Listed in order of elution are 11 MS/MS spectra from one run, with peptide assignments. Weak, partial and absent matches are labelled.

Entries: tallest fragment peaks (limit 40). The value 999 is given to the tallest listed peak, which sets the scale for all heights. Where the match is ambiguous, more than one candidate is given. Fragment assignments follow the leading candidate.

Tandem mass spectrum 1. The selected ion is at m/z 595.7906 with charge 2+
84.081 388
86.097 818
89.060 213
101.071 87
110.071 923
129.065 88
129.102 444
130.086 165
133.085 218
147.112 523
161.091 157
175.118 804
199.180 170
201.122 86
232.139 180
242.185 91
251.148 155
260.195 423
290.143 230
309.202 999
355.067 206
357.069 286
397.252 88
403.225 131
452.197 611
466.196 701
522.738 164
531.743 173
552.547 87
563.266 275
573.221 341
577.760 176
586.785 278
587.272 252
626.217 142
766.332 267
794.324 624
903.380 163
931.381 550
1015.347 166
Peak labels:
147.112,y1 +K
260.195,y2 +L
397.252,y3 +H
129.065,b2 +AG
794.324,b8
931.381,b9 +H
466.196,b9^2
522.738,b10^2 +L
129.102,y1-H2O
130.086,y1-NH3
242.185,y2-H2O
101.071,a2
766.332,a8
586.785,precursor-H2O^2
587.272,precursor-NH3^2
201.122,SI internal
251.148,IH internal
84.081,imm. K-NH3
86.097,imm. L/I
110.071,imm. H
Interpretation: AGEQDASIHLK plus a sodium ion in place of a proton (+21.982 Da), site not determined
Reliability: speculative, 30%

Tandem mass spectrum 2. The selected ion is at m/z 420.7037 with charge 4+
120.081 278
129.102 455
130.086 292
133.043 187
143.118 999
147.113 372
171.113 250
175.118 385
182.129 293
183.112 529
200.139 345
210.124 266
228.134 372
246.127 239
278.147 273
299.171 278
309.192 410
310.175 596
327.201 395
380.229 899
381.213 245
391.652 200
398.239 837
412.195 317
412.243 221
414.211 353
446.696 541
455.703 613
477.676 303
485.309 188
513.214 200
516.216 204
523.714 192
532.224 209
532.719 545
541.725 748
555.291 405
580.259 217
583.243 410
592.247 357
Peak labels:
147.113,y1 +K
485.309,y5
455.703,y9^2
513.214,y10^2 +D
541.725,y11^2 +G
592.247,y12^2 +T
228.134,b2 +QV
327.201,b3 +V
398.239,b4 +A
129.102,y1-H2O
130.086,y1-NH3
446.696,y9-H2O^2
532.719,y11-H2O^2
583.243,y12-H2O^2
210.124,b2-H2O
309.192,b3-H2O
310.175,b3-NH3
380.229,b4-H2O
381.213,b4-NH3
200.139,a2
143.118,VA-CO internal
171.113,VA internal
Interpretation: QVVAVTGDGTNDGPALK plus a calcium ion in place of two protons (+37.947 Da), site not determined
Reliability: good, 90%

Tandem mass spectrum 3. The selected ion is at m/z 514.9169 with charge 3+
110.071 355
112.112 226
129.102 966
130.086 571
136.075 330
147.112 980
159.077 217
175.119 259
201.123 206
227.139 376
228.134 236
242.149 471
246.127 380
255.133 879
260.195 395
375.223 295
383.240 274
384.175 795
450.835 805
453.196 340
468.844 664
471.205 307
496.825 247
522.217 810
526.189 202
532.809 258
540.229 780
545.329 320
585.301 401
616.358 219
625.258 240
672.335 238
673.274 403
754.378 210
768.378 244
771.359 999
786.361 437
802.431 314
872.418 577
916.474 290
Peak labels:
147.112,y1 +K
383.240,y3 +HV
585.301,y5 +SD
771.359,y7 +GE
872.418,y8 +T
255.133,b2 +[Delta:H(2)C(2)]-ID
384.175,b3 +E
471.205,b4 +S
129.102,y1-H2O
130.086,y1-NH3
453.196,b4-H2O
540.229,b5-H2O
112.112,a1
227.139,a2
159.077,TG internal
201.123,SL internal
110.071,imm. H
Interpretation: [Delta:H(2)C(2)]-IDESSLTGESDHVK
Reliability: good, 90%
Monoisotopic mass: 1541.7209 Da; Cleavages seen: 8 of 13

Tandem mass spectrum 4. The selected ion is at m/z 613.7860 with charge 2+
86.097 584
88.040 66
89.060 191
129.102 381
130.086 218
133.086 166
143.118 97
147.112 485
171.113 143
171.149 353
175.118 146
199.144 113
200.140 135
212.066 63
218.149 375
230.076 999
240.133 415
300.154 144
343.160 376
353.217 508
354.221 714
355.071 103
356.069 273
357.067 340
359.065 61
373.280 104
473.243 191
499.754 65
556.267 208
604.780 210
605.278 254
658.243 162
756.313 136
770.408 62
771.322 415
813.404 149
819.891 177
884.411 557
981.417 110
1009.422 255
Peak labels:
147.112,y1 +K
218.149,y2 +A
658.243,y5 +E[Cation:Na]C[Carbamidomethyl]E
771.322,y6 +I
884.411,y7 +L
556.267,y9^2 +NI
230.076,b2 +DN
343.160,b3 +I
1009.422,b8
129.102,y1-H2O
130.086,y1-NH3
200.140,y2-H2O
212.066,b2-H2O
88.040,a1
604.780,precursor-H2O^2
605.278,precursor-NH3^2
86.097,imm. L/I
Interpretation: DNILIEC[Carbamidomethyl]EAK, carrying a sodium ion in place of a proton (+21.982 Da) at an undetermined site
Reliability: good, 90%
Protein match: Neurofascin (Nfasc, Q810U3)

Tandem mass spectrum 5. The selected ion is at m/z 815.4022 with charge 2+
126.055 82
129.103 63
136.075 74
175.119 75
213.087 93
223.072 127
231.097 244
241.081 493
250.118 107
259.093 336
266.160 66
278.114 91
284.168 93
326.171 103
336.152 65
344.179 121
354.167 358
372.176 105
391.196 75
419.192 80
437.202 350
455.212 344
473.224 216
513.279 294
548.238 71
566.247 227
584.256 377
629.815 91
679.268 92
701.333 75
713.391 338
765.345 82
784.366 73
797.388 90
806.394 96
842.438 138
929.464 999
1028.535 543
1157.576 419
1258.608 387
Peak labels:
284.168,y2 +HK
513.279,y4 +TQ
713.391,y6 +TV
842.438,y7 +E
929.464,y8 +S
1028.535,y9 +V
1157.576,y10 +E
1258.608,y11 +T
629.815,y11^2
259.093,b2 +[Acetyl]-ES
372.176,b3 +L
473.224,b4 +T
701.333,b6 +EV
129.103,y1-H2O
266.160,y2-H2O
241.081,b2-H2O
354.167,b3-H2O
455.212,b4-H2O
584.256,b5-H2O
231.097,a2
344.179,a3
806.394,precursor-H2O^2
Interpretation: [Acetyl]-ESLTEVSETVTQHK
Reliability: good, 85%
Monoisotopic mass: 1628.7893 Da; Cleavages seen: 9 of 13; Protein match: Reticulon-4 (Rtn4, Q99P72)

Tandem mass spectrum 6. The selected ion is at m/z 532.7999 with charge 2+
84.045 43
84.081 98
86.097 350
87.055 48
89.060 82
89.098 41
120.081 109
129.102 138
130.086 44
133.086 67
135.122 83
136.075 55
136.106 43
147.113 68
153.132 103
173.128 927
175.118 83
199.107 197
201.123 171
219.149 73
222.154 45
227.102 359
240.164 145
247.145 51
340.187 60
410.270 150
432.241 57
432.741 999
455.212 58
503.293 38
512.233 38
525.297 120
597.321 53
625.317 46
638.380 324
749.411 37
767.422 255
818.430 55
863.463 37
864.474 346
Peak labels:
153.132,y1 +K[Label:13C(6)]
240.164,y2 +S
410.270,y4 +GL
525.297,y5 +D
638.380,y6 +I
767.422,y7 +E
864.474,y8 +P
432.741,y8^2
201.123,b2 +SL
135.122,y1-H2O
136.106,y1-NH3
222.154,y2-H2O
749.411,y7-H2O
173.128,a2
199.107,PE-CO internal
227.102,PE internal
340.187,LPE internal
455.212,PEID internal
512.233,PEIDG internal
625.317,PEIDGL internal
84.045,imm. E-H2O
86.097,imm. L/I
Interpretation: SLPEIDGLSK[Label:13C(6)]
Reliability: firm, 99%
Monoisotopic mass: 1063.5857 Da; Cleavages seen: 7 of 9

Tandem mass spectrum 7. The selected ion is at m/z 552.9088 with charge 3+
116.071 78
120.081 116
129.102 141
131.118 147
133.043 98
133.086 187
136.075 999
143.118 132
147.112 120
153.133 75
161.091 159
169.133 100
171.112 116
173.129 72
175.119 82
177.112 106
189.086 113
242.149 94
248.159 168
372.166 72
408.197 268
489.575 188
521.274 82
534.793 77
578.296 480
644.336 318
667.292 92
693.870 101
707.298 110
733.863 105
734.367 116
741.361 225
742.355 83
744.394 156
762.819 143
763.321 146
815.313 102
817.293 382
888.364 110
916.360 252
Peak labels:
147.112,y1 +K
248.159,y2 +T
521.274,y4 +IC[Carbamidomethyl]
578.296,y5 +G
741.361,y6 +Y
242.149,b2 +IQ
817.293,b7
916.360,b8 +V
129.102,y1-H2O
116.071,y2-NH3^2
888.364,a8
143.118,GI-CO internal
171.112,GI internal
133.043,imm. C(cam)
136.075,imm. Y
Interpretation: IQESYGDVYGIC[Carbamidomethyl]TK, carrying an aluminium ion in place of three protons (+23.958 Da) at an undetermined site
Reliability: good, 90%
Protein match: Plasma membrane calcium-transporting ATPase 1 (Atp2b1, G5E829)

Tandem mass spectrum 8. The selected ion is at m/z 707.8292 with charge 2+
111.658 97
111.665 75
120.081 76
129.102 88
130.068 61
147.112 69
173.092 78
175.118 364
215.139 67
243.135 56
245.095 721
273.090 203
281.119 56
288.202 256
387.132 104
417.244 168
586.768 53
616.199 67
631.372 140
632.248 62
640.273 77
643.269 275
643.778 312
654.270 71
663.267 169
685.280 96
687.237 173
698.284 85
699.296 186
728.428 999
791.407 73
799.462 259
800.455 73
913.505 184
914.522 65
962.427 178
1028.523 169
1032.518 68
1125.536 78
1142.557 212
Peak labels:
175.118,y1 +R
288.202,y2 +I
417.244,y3 +E
631.372,y5 +TI
728.428,y6 +P
799.462,y7 +A
913.505,y8 +N
1028.523,y9 +D
273.090,b2 +[Delta:H(2)C(2)]-DM
387.132,b3 +N
616.199,b5 +DN
687.237,b6 +A
1125.536,y10-NH3
245.095,a2
215.139,TI internal
243.135,IE internal
Interpretation: [Delta:H(2)C(2)]-DMNDNAPTIEIR
Reliability: good, 85%
Monoisotopic mass: 1413.6558 Da; Cleavages seen: 9 of 11; Protein match: Protocadherin 1 (Pcdh1, F7BJK1)

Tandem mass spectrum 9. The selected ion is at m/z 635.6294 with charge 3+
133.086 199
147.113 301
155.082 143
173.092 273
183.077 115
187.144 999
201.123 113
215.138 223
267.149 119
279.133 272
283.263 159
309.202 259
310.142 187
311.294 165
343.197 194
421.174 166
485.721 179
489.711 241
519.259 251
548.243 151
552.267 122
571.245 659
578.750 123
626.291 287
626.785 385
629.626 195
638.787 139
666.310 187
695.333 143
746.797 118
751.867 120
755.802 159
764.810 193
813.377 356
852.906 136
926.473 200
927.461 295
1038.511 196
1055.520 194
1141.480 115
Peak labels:
147.113,y1 +K
638.787,y11^2
695.333,y12^2 +I
751.867,y13^2 +I
852.906,y15^2 +SD
215.138,y4-NH3^2
183.077,b2-H2O
173.092,a2
629.626,precursor-H2O^3
Interpretation: EASDIILTDDNFSSIVK with a calcium ion in place of two protons (+37.947 Da); the site is not settled
Reliability: tentative, 40%

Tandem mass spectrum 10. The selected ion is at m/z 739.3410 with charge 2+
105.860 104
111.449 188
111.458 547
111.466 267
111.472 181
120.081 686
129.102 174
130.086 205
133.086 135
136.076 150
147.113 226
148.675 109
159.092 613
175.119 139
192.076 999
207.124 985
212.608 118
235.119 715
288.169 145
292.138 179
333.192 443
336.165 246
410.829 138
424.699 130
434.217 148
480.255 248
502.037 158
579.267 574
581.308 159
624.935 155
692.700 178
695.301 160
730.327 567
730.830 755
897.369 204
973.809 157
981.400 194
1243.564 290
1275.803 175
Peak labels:
147.113,y1 +K
333.192,y2 +W
480.255,y3 +F
581.308,y4 +T
1243.564,y10
235.119,b2 +[Delta:H(2)C(2)]-AH
336.165,b3 +T
897.369,b8
129.102,y1-H2O
130.086,y1-NH3
207.124,a2
730.830,precursor-NH3^2
120.081,imm. F
159.092,imm. W
Interpretation: [Delta:H(2)C(2)]-AHTMTDDVTFWK
Reliability: fair, 70%

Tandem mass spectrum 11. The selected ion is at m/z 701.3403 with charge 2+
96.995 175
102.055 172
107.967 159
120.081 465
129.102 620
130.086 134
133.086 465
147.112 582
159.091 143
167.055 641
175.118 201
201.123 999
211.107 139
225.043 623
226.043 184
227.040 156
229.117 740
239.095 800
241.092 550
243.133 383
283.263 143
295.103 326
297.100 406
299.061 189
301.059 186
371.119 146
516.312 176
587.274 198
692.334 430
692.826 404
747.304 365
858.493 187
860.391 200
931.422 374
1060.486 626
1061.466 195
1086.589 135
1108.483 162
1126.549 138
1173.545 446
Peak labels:
147.112,y1 +K
747.304,y6
860.391,y7 +I
931.422,y8 +A
1060.486,y9 +E
1173.545,y10 +I
587.274,y10^2
229.117,b2 +EV
1108.483,b10
129.102,y1-H2O
130.086,y1-NH3
211.107,b2-H2O
102.055,a1
201.123,a2
692.334,precursor-H2O^2
692.826,precursor-NH3^2
243.133,IE internal
120.081,imm. F
Interpretation: EVIEAIAEC[Carbamidomethyl]AFK + a sodium ion in place of a proton (+21.982 Da) (site open)
Reliability: good, 90%

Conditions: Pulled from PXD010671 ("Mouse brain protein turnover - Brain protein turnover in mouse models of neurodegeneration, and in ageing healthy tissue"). Sample from Mus musculus. Recorded for this sample: medium: heavy lysine (13C6-lysine) diet. Protein cleavage by trypsin. Acquisition details: instrument Q Exactive, fragmentation HCD.